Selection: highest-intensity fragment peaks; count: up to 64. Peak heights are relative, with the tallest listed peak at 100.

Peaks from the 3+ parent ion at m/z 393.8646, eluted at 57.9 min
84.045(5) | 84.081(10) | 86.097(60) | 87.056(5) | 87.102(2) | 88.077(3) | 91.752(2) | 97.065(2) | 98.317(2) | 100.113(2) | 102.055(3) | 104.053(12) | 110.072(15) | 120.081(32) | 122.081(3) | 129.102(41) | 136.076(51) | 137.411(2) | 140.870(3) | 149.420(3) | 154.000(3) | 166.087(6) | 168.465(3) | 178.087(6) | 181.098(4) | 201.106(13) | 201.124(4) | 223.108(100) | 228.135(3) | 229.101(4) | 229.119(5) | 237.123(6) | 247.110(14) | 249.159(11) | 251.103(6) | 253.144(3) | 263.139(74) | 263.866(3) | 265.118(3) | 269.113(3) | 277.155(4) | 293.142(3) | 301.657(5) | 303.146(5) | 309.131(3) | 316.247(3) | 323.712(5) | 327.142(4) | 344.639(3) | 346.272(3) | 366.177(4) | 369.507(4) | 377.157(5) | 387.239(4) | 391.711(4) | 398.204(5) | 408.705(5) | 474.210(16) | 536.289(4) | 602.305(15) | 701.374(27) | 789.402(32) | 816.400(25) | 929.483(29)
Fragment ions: 166.087 (y1 +F), 303.146 (y2 +H), 474.210 (y4 +GN), 602.305 (y5 +K), 301.657 (y5^2), 701.374 (y6 +V), 816.400 (y7 +D), 408.705 (y7^2), 929.483 (y8 +L), 251.103 (b2 +SY), 293.142 (y5-17^2), 223.108 (a2), 201.124 (int. LD-28), 229.119 (int. LD), 249.159 (int. YL-28), 277.155 (int. YL), 309.131 (int. GNH), 84.081 (immonium K-17), 86.097 (immonium L/I), 87.056 (immonium N), 110.072 (immonium H), 120.081 (immonium F), 136.076 (immonium Y), 87.102 (immonium L/I+i)
Best match: SYLDVKGNHF
How sure: secure
Chemical formula: C54H78N14O16
Theoretical neutral mass: 1178.5720 Da
Mass error: -0.0 ppm
Organism: Homo sapiens
Precursor neutral mass: 1178.572 Da

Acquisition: Sample species: Homo sapiens. Proteogenomic study of the MHC class I immunopeptidome of primary non-small cell lung cancer tumors, using sample-specific RNA-seq databases to identify MHC I-associated peptides and classify them as mutated or unmutated tumor antigens. All runs are tumor samples from individual patients, some injected twice, with no treatment or control groups. Sample conditions: material: lung tumor tissue; clinical group: non-small cell lung carcinoma; extract: MHC class I immunoprecipitation (W6/32), eluted peptides. Peptides analyzed as is, no protease digest. These spectra were measured on orbitrap.